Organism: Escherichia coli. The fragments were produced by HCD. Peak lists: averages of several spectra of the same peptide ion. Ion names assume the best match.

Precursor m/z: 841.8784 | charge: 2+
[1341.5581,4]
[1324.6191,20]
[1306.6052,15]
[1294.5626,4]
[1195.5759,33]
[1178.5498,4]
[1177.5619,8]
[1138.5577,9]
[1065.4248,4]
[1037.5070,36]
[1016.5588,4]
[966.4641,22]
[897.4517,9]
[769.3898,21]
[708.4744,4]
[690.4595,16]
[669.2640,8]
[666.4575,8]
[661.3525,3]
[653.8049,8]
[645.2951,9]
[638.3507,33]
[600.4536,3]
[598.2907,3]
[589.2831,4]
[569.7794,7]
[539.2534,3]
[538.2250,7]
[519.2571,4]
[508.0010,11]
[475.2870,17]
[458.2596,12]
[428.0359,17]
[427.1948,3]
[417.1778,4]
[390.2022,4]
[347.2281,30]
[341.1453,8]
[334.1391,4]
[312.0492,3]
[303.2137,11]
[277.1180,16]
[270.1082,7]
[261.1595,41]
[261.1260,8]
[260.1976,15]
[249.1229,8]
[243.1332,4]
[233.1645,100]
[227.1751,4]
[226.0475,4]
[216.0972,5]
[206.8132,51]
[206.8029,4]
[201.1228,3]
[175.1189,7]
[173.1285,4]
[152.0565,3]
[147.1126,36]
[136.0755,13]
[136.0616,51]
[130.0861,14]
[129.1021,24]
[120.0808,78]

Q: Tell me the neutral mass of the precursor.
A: 1681.742 Da, the result of (m/z minus 1.00728) times 2.

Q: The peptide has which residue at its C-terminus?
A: Residue: lysine (K).

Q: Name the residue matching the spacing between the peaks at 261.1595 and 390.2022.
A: The difference is 129.0427, which corresponds to glutamate (E), residue mass 129.0426.

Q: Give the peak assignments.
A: immonium F at 120.0808, y1-H2O+ at 129.1021, y1-NH3+ at 130.0861, immonium Y at 136.0755, y1+ at 147.1126, int. SL-CO at 173.1285, int. SL at 201.1228, int. QS at 216.0972, a2+ at 233.1645, int. FE-CO at 249.1229, y2+ at 260.1976, b2+ at 261.1595, int. FE at 277.1180, int. FEG at 334.1391, y3+ at 347.2281, b3+ at 390.2022, y4-NH3+ at 458.2596, y4+ at 475.2870, y9-H3PO4++ at 519.2571, y10-H3PO4++ at 569.7794, y11-H3PO4++ at 598.2907, y5+ at 638.3507, y6+ at 769.3898, y7+ at 897.4517, y8-H3PO4+ at 966.4641, y9-H3PO4+ at 1037.5070, y10-H3PO4+ at 1138.5577, y11-H3PO4+ at 1195.5759, y12-H3PO4+ at 1324.6191

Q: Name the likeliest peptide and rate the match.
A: LFEGTAS[+79.9663]QMYQSLK
Match confidence: firm, 99%
Other contenders: none

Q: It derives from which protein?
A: Hydroxyacylglutathione hydrolase GloB (gloB, P0AC84), residues 137 to 150.

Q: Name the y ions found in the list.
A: y1, y2, y3, y4, y5, y6 and y7.

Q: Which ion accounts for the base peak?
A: The peak at m/z 233.1645 is the ion a2+, which here means the first 2 residues (LF), charge 1+, minus CO.

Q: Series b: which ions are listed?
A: b2 and b3.